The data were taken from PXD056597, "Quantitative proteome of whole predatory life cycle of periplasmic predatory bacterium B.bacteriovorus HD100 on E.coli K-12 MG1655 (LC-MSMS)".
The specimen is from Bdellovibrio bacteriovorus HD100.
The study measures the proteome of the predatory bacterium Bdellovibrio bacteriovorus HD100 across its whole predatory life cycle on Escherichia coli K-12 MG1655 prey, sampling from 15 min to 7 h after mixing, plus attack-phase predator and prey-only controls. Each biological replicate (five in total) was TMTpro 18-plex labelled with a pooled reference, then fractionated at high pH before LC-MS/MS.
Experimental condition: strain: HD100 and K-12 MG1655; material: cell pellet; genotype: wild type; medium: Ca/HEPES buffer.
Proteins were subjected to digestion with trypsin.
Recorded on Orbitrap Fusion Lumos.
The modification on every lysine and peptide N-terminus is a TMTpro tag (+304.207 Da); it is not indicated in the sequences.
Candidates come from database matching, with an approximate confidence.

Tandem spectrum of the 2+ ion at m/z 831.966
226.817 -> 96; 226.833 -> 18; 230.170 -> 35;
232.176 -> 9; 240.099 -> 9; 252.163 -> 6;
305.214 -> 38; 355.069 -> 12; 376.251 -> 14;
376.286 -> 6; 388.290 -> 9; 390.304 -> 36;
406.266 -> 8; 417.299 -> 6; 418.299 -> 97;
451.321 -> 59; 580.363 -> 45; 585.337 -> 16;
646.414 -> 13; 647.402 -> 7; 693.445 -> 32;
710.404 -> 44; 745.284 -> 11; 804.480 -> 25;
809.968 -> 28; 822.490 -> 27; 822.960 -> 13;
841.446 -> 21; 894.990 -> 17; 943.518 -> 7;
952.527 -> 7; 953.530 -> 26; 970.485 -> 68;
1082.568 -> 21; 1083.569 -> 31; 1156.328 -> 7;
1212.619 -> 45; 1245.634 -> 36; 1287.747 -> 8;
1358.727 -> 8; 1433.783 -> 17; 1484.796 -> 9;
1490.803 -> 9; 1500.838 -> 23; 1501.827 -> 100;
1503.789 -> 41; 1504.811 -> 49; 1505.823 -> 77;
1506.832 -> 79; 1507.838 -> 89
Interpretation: LYEMEIEK
Probability correct: 0.99
Modifications: only the fixed ones
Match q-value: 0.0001
Source protein: Peptide chain release factor 2 (prfB, Q6MMY2)
Position in protein: 243-250
Order taken from the database: none
Ions assigned: 451.321 (y1), 580.363 (y2), 693.445 (y3), 822.490 (y4), 953.530 (y5), 1082.568 (y6), 1245.634 (y7), 418.299 (b1), 710.404 (b3), 841.446 (b4), 970.485 (b5), 1083.569 (b6), 1212.619 (b7), 804.480 (y4-18), 390.304 (a1), 822.960 (parent-18(2+)), 305.214 (cleaved tag)